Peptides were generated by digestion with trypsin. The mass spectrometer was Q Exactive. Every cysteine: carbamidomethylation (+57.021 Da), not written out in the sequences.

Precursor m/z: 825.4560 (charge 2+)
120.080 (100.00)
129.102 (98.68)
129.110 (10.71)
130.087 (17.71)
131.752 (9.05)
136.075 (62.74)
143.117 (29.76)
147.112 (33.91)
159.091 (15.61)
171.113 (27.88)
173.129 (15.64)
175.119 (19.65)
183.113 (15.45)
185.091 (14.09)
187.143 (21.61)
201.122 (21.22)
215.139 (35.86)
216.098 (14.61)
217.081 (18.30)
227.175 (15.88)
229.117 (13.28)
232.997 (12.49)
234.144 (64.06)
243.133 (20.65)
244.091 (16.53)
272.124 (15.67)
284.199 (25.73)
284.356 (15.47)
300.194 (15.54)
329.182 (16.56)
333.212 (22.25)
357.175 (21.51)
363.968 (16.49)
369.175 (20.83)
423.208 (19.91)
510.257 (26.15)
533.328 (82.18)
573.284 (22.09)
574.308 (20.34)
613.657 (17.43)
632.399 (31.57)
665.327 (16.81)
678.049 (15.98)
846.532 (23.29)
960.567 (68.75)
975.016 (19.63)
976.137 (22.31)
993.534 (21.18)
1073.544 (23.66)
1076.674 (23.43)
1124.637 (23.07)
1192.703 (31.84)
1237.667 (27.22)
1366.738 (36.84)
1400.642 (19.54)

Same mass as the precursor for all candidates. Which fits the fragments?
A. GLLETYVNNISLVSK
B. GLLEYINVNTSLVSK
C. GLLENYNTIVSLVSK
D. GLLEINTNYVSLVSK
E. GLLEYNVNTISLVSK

It's C: GLLENYNTIVSLVSK.

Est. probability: 99%
Marked peaks: y(1)-H2O (129.102) | y(1)-NH3 (130.087) | immonium Y (136.075) | a(2) (143.117) | y(1) (147.112) | b(2) (171.113) | y(2) (234.144) | b(3) (284.199) | internal-IVS (300.194) | internal-NTI (329.182) | y(3) (333.212) | internal-LEN (357.175) | b(5)-NH3 (510.257) | y(5) (533.328) | y(6) (632.399) | y(8) (846.532) | y(9) (960.567) | y(11) (1237.667) | y(12) (1366.738)